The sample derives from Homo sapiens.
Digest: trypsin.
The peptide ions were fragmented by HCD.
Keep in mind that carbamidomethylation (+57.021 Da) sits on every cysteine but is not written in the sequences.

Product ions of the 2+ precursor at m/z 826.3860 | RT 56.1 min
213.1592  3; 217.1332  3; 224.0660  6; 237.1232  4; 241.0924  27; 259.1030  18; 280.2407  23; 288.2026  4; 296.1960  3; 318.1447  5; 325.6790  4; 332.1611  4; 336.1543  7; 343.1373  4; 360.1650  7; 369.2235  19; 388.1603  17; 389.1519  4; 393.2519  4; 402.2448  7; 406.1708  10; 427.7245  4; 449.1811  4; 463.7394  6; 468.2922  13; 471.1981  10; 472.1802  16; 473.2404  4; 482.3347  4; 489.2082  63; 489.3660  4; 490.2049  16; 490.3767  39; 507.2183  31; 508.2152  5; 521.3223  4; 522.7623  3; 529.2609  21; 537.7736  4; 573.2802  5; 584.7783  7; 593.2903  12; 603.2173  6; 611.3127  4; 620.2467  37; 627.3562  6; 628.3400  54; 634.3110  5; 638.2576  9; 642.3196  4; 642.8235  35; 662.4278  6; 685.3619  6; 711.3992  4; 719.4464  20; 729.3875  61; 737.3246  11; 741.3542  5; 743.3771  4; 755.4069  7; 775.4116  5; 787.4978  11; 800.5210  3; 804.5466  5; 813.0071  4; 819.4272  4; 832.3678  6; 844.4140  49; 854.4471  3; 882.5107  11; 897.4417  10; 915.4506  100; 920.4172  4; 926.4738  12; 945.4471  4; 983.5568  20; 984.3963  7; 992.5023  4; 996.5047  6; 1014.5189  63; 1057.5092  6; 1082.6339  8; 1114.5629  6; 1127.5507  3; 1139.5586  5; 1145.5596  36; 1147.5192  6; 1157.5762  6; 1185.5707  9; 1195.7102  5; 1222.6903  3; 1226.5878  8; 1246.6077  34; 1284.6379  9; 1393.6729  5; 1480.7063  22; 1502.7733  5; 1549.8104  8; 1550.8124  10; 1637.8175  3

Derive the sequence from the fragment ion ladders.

For precursor m/z 826.3860 and charge 2+: neutral mass 1650.757 Da.

The y-ion series, read from the C-terminus, with a start of 19.018 (water plus a proton):
y2 288.2026: +269.1848 = a gap that may be L/I + R (this step gives no order)
y3 402.2448: +114.0422 = N
y5 628.3400: +226.0952 = a gap that may be E + P (this step gives no order)
y6 729.3875: +101.0475 = T
y7 844.4140: +115.0265 = D
y8 915.4506: +71.0366 = A
y9 1014.5189: +99.0683 = V
y10 1145.5596: +131.0407 = M
y11 1246.6077: +101.0481 = T
y12 1393.6729: +147.0652 = F
y13 1480.7063: +87.0334 = S
MH+ minus the last y ion: 171.06 = a gap that may be G + N (this step gives no order)

In the b series, reading runs from the N-terminus and begins at a proton (1.007):
b2 259.1030: +258.0957 = maybe E + E
b3 406.1708: +147.0678 = F
b4 507.2183: +101.0475 = T
b5 638.2576: +131.0393 = M
b6 737.3246: +99.0670 = V

From these steps alone: [171.06]SFTMVADT[226.0952]N[269.1848].

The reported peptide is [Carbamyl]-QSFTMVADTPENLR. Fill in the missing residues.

171.06: [Carbamyl]-Q, 171.064 by calculation
226.0952: PE, 226.095 by calculation
269.1848: LR, 269.185 by calculation
Whole peptide: calculated 1650.767 Da, measured 1650.757.

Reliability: very strong
Annotated peaks: b2-H2O (241.09); b2 (259.10); y2 (288.20); SFT-H2O internal (318.14); TMV internal (332.16); SFT internal (336.15); b3-H2O (388.16); y3 (402.24); b3 (406.17); b4-H2O (489.21); b4 (507.22); y10++ (573.28); y5-NH3 (611.31); b5-H2O (620.25); y5 (628.34); b5 (638.26); y6 (729.39); b6 (737.32); y7 (844.41); y8-H2O (897.44); y8 (915.45); y9-H2O (996.50); y9 (1014.52); y10-H2O (1127.55); y10 (1145.56); y11 (1246.61); y12 (1393.67); y13 (1480.71)